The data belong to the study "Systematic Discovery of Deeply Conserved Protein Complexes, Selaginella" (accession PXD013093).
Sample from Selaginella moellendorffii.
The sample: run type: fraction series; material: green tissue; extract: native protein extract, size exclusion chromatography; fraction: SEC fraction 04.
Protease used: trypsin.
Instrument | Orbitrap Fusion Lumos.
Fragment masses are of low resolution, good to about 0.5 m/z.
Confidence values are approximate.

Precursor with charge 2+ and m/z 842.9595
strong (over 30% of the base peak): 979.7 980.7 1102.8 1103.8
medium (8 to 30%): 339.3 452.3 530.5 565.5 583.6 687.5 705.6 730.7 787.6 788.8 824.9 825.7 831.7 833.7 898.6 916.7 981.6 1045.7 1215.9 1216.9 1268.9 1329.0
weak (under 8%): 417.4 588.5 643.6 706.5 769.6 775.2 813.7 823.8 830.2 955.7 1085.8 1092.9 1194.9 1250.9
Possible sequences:
#1 EQVLLGEEGSLLELR, probability 0.99
PTMs: none; Elemental formula: C73H125N19O26; Calculated mass: 1683.9043 Da; Share of listed intensity explained: 59%; Backbone bonds with an ion: 10 of 14; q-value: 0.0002; Order not fixed by the main ion series: E1-V3, E13-R15
Peak annotations: 1102.8 = y10, 1103.8 = y10 isotope, 1215.9 = y11, 787.6 = y7, 916.7 = y8, 1329.0 = y12, 1045.7 = y9, 705.6 = y13-H2O²⁺, 898.6 = b8, 452.3 = b4-H2O, 1268.9 = b12, 530.5 = y4, 1216.9 = y11 isotope, 788.8 = y7 isotope, 583.6 = b5, 565.5 = b5-H2O, 730.7 = y6, 339.3 = b3-H2O, 417.4 = y3, 643.6 = y5, 1250.9 = b12-H2O, 955.7 = b9, 1085.8 = y10-NH3